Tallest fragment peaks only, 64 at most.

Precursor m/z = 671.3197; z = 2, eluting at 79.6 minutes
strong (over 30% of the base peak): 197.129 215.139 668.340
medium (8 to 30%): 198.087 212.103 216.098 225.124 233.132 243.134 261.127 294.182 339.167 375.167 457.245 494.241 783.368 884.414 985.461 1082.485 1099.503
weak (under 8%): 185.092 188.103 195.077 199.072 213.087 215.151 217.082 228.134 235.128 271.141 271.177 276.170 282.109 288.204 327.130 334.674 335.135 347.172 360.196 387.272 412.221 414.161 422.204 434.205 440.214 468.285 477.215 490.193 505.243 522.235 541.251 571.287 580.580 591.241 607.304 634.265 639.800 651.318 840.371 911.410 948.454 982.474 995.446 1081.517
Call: EINTTDPNYFK
Reliability: very high, 99%
PTMs: none
Precursor error: +0.0 ppm
Share of listed intensity explained: 71%
Backbone bonds with an ion: 8 of 10
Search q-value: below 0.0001
From protein: Leucine--tRNA ligase (leuS, Q8KBY2)
Protein positions: 123-133
Stretches of unproven order: E1-I2, F10-K11
Fragment assignments: int(DP-CO) = 185.092, int(NT-CO) = 188.103, int(NT-H2O) = 198.087, int(TD-H2O) = 199.072, int(PN) = 212.103, int(DP) = 213.087, a2 = 215.139, int(NT) = 216.098, int(TD) = 217.082, b2-H2O = 225.124, int(IN) = 228.134, b2 = 243.134, y2-H2O = 276.170, y2 = 294.182, int(DPN) = 327.130, y5++ = 334.674, b3-H2O = 339.167, int(PNY) = 375.167, b4-H2O = 440.214, y3 = 457.245, int(DPNY) = 490.193, int(PNYF) = 522.235, y9-H2O++ = 541.251, y4 = 571.287, y5-NH3 = 651.318, y5 = 668.340, y6 = 783.368, y7 = 884.414, y8 = 985.461, y9-NH3 = 1082.485, y9 = 1099.503

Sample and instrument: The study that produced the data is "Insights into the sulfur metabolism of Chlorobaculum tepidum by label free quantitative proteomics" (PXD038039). The origin of the sample is Chlorobaculum tepidum TLS. Sample conditions: material: whole cell lysate; time: 40 hours post incubation. Digestion protease: trypsin. Spectra were acquired by HCD fragmentation.